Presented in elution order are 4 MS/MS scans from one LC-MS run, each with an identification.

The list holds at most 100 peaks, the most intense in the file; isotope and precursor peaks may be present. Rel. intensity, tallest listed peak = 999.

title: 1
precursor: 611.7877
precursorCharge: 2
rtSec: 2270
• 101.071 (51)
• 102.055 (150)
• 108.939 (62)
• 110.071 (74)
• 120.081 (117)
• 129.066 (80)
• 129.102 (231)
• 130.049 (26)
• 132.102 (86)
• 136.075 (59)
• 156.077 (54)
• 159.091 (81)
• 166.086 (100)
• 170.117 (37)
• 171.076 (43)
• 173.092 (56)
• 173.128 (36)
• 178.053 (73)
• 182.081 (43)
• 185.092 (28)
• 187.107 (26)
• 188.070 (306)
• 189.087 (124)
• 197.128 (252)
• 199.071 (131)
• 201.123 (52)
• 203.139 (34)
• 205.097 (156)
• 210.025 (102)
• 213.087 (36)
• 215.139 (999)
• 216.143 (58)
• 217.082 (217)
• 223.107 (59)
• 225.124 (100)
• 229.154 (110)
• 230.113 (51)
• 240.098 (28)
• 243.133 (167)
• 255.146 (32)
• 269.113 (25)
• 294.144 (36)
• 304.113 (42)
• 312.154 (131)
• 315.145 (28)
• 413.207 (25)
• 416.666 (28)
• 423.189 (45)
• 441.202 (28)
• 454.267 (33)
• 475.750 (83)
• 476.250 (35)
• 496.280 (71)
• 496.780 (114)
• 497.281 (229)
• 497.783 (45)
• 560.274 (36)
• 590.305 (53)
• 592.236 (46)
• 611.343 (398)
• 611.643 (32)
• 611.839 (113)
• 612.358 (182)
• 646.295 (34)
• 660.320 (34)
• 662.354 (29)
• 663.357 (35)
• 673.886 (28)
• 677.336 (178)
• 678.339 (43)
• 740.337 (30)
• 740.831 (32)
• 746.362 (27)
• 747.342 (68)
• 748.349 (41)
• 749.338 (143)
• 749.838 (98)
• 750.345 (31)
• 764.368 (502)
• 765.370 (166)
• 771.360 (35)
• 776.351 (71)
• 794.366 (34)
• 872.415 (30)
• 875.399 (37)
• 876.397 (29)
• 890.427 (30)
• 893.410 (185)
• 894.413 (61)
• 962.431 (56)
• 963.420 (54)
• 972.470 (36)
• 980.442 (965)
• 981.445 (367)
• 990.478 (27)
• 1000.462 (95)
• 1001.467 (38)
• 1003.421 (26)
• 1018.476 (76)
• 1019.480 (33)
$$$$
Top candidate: EISESSRTQW, confident, 99%
Fragment annotation:
| m/z | ion |
|---|---|
| 101.07 | immonium Q |
| 102.06 | a1 |
| 159.09 | immonium W |
| 173.13 | internal IS-CO |
| 189.09 | internal SE-CO |
| 199.07 | internal SE-H2O |
| 201.12 | internal IS |
| 205.10 | y1 |
| 215.14 | a2 |
| 216.14 | a2 isotope |
| 217.08 | internal SE |
| 225.12 | b2-H2O |
| 230.11 | internal TQ |
| 243.13 | b2 |
| 304.11 | internal SES |
| 312.15 | b3-H2O |
| 315.15 | y2-H2O |
| 441.20 | b4-H2O |
| 590.31 | y4 |
| 677.34 | y5 |
| 678.34 | y5 isotope |
| 746.36 | y6-H2O |
| 747.34 | y6-NH3 |
| 748.35 | y6-NH3 isotope |
| 764.37 | y6 |
| 765.37 | y6 isotope |
| 771.36 | b7-H2O |
| 872.42 | b8-H2O |
| 875.40 | y7-H2O |
| 876.40 | y7-H2O isotope |
| 890.43 | b8 |
| 893.41 | y7 |
| 894.41 | y7 isotope |
| 962.43 | y8-H2O |
| 963.42 | y8-NH3 |
| 980.44 | y8 |
| 981.45 | y8 isotope |
| 990.48 | a9 |
| 1000.46 | b9-H2O |
| 1001.47 | b9-H2O isotope |
| 1018.48 | b9 |
| 1019.48 | b9 isotope |

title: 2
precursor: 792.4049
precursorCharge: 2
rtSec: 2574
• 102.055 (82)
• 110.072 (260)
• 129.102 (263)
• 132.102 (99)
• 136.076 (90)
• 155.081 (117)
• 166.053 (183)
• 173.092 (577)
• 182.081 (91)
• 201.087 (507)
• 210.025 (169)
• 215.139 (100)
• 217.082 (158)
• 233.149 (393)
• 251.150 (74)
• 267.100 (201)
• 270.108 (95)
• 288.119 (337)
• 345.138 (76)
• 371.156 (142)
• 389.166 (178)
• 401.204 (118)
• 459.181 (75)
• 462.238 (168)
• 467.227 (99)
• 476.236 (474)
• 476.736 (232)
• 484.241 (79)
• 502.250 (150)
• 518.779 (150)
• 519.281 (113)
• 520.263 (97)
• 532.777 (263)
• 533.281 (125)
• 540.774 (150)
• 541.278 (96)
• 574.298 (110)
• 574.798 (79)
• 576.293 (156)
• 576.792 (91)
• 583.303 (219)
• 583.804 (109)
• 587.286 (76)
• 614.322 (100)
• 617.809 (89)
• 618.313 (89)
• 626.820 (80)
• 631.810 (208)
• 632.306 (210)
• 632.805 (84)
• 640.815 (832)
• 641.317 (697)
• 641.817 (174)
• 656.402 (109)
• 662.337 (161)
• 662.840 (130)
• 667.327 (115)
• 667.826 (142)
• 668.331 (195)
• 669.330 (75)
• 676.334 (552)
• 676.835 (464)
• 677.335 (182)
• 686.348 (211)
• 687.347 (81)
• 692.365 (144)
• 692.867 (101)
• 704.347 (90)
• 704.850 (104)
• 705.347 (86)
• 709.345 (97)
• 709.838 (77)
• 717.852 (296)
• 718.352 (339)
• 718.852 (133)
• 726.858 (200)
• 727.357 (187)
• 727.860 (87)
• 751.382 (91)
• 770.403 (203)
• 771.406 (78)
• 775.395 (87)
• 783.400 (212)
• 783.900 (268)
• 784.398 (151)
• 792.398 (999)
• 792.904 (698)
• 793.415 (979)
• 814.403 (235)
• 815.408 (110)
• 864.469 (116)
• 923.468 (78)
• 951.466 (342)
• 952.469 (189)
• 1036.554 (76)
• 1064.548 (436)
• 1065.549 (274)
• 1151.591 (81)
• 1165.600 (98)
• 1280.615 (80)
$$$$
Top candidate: AESGNKVQHITDATL, confident, 99%
Fragment annotation:
| m/z | ion |
|---|---|
| 102.06 | immonium E |
| 110.07 | immonium H |
| 132.10 | y1 |
| 173.09 | a2 |
| 201.09 | b2 |
| 215.14 | y2-H2O |
| 217.08 | internal ES |
| 233.15 | y2 |
| 251.15 | internal HI |
| 270.11 | b3-H2O |
| 288.12 | b3 |
| 345.14 | b4 |
| 389.17 | internal TDAT |
| 401.20 | y4-H2O |
| 459.18 | b5 |
| 467.23 | b9-H2O 2+ |
| 476.24 | b9 2+ |
| 476.74 | b9 2+ isotope |
| 502.25 | y5-H2O |
| 520.26 | y5 |
| 532.78 | b10 2+ |
| 533.28 | b10 2+ isotope |
| 574.30 | b11-H2O 2+ |
| 574.80 | b11-H2O 2+ isotope |
| 583.30 | b11 2+ |
| 583.80 | b11 2+ isotope |
| 631.81 | b12-H2O 2+ |
| 632.31 | b12-NH3 2+ |
| 632.81 | b12-NH3 2+ isotope |
| 640.82 | b12 2+ |
| 641.32 | b12 2+ isotope |
| 641.82 | b12 2+ 2nd isotope |
| 667.33 | b13-H2O 2+ |
| 667.83 | b13-NH3 2+ |
| 668.33 | b7-H2O |
| 669.33 | b7-H2O isotope |
| 676.33 | b13 2+ |
| 676.84 | b13 2+ isotope |
| 677.34 | b13 2+ 2nd isotope |
| 686.35 | b7 |
| 687.35 | b7 isotope |
| 692.37 | y13 2+ |
| 692.87 | y13 2+ isotope |
| 717.85 | b14-H2O 2+ |
| 718.35 | b14-NH3 2+ |
| 718.85 | b14-NH3 2+ isotope |
| 726.86 | b14 2+ |
| 727.36 | b14 2+ isotope |
| 727.86 | b14 2+ 2nd isotope |
| 770.40 | y7 |
| 771.41 | y7 isotope |
| 783.40 | prec-H2O 2+ |
| 783.90 | prec-H2O 2+ isotope |
| 784.40 | prec-H2O 2+ 2nd isotope |
| 814.40 | b8 |
| 815.41 | b8 isotope |
| 923.47 | a9 |
| 951.47 | b9 |
| 952.47 | b9 isotope |
| 1036.55 | a10 |
| 1064.55 | b10 |
| 1065.55 | b10 isotope |
| 1165.60 | b11 |
| 1280.62 | b12 |

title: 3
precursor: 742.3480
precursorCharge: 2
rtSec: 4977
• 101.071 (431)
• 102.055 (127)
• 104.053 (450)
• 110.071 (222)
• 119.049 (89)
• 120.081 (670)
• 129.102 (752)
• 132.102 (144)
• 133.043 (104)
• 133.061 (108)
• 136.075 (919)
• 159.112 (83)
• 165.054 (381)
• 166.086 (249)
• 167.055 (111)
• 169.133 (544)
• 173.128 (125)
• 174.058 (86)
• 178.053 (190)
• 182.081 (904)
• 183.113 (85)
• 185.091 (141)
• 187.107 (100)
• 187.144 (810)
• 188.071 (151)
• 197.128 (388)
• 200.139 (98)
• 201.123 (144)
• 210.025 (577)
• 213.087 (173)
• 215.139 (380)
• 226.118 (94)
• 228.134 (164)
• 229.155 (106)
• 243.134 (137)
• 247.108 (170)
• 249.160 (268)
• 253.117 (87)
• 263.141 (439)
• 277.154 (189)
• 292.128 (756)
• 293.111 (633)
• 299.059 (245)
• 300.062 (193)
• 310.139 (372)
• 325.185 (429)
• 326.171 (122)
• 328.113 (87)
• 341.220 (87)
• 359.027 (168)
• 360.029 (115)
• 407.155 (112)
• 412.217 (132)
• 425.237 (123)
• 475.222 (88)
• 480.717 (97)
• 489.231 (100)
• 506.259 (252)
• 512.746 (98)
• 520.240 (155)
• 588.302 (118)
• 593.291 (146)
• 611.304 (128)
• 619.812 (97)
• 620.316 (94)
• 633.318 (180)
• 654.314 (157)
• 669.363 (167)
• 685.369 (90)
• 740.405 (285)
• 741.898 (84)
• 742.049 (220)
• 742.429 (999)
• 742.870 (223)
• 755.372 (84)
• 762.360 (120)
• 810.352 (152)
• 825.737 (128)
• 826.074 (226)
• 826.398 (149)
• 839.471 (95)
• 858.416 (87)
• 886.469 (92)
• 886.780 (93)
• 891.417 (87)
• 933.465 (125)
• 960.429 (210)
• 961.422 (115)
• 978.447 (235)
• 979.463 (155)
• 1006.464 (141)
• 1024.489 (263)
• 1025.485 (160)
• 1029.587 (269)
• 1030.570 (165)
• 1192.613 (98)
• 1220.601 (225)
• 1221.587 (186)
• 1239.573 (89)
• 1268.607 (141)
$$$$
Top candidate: LYENLEESPVQY, confident, 99%
Fragment annotation:
| m/z | ion |
|---|---|
| 101.07 | immonium Q |
| 102.06 | immonium E |
| 136.08 | immonium Y |
| 182.08 | y1 |
| 249.16 | a2 |
| 277.15 | b2 |
| 292.13 | y2-H2O |
| 293.11 | y2-NH3 |
| 310.14 | y2 |
| 325.19 | internal PVQ |
| 407.16 | internal YEN |
| 412.22 | internal SPVQ |
| 489.23 | y4-NH3 |
| 506.26 | y4 |
| 520.24 | b4 |
| 593.29 | y5 |
| 633.32 | b5 |
| 762.36 | b6 |
| 891.42 | b7 |
| 960.43 | b8-H2O |
| 978.45 | b8 |

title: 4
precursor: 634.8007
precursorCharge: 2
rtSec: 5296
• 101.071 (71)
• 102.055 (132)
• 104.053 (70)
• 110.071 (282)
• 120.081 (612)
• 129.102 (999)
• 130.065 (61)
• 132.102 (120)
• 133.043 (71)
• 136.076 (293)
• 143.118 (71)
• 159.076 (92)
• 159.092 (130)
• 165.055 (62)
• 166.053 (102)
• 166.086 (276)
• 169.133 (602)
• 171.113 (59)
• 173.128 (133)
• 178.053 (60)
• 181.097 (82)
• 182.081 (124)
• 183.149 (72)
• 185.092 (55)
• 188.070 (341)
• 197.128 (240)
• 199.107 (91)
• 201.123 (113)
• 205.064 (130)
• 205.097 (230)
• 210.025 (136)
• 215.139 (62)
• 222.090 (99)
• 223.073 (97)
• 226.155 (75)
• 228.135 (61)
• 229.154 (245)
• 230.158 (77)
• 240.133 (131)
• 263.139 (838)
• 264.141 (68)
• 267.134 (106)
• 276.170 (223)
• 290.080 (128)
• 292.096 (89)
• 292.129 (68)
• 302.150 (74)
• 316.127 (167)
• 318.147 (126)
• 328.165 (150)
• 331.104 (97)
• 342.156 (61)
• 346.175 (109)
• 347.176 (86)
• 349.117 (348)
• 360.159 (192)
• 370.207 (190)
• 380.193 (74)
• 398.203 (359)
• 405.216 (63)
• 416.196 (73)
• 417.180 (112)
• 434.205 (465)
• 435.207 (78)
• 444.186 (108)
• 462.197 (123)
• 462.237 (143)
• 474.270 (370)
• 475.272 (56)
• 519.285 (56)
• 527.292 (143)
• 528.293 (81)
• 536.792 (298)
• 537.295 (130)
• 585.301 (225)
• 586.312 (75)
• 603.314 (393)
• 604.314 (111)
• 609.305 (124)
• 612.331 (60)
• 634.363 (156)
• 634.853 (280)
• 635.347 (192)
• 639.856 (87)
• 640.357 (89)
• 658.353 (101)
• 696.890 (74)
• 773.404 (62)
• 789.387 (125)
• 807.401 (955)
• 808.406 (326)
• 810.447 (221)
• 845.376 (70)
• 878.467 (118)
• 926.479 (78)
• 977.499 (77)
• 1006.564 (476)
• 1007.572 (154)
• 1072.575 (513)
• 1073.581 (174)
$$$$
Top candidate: SGM[Oxidation]GLPTFKEW, confident, 99%
Fragment annotation:
| m/z | ion |
|---|---|
| 102.06 | immonium E |
| 104.05 | immonium M |
| 120.08 | immonium F |
| 159.09 | immonium W |
| 205.10 | y1 |
| 292.10 | b3 |
| 316.13 | y2-H2O |
| 318.15 | internal M[Oxidation]GL |
| 328.17 | internal PTF-H2O |
| 331.10 | b4-H2O |
| 346.18 | internal PTF |
| 349.12 | b4 |
| 398.20 | b5-CH4SO |
| 434.21 | a5 |
| 435.21 | a5 isotope |
| 444.19 | b5-H2O |
| 462.20 | b5 |
| 462.24 | y3 |
| 474.27 | internal PTFK |
| 475.27 | internal PTFK isotope |
| 603.31 | internal PTFKE |
| 604.31 | internal PTFKE isotope |
| 609.31 | y4 |
| 789.39 | y6-H2O |
| 807.40 | y6 |
| 808.41 | y6 isotope |
| 977.50 | y8 |

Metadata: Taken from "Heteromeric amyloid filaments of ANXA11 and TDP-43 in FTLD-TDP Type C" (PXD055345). Organism(s): Homo sapiens. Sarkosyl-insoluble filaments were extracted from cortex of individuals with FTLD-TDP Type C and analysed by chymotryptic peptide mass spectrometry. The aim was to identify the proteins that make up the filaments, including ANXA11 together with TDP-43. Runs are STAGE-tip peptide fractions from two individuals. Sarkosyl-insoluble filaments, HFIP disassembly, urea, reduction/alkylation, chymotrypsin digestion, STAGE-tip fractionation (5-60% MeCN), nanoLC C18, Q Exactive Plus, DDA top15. Conditions of this sample: material: prefrontal cortex, sarkosyl-insoluble filament extract; clinical group: FTLD-TDP type C; extract: sarkosyl-insoluble, chymotrypsin digest; fraction: 1. Digest: chymotrypsin. The instrument was Q Exactive Plus, and the fragmentation method was HCD.